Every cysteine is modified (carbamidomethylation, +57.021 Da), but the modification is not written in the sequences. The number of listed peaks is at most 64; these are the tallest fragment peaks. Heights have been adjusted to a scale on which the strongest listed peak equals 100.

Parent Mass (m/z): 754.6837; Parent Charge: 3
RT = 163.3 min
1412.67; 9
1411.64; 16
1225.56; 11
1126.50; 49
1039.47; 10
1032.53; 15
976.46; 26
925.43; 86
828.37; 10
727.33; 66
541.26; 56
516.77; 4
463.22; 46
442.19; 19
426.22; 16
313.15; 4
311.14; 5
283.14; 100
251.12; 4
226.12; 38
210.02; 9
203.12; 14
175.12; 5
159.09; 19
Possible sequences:
1. YFPQSEVWVSNPTWDNHR	99%
Mods: none; Chemical formula: C104H140N28O30; Calculated monoisotopic mass: 2261.0290 Da; Precursor mass error: +0.1 ppm; Intensity explained: 91%; Bond coverage: 11 of 17
Assignments: imm W = 159.09 | y1 = 175.12 | int PQ = 226.12 | a2 = 283.14 | b2 = 311.14 | int PQS = 313.15 | y3 = 426.22 | int PQSE = 442.19 | y7(2+) = 463.22 | y4 = 541.26 | y5 = 727.33 | y6 = 828.37 | y7 = 925.43 | y16(2+) = 976.46 | y8 = 1039.47 | y9 = 1126.50 | y10 = 1225.56 | y11 = 1411.64

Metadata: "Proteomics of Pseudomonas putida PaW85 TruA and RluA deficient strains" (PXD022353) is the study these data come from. The sample was taken from Pseudomonas putida KT2440. The enzyme used for digestion was trypsin. Mass spectrometer used: LTQ Orbitrap XL.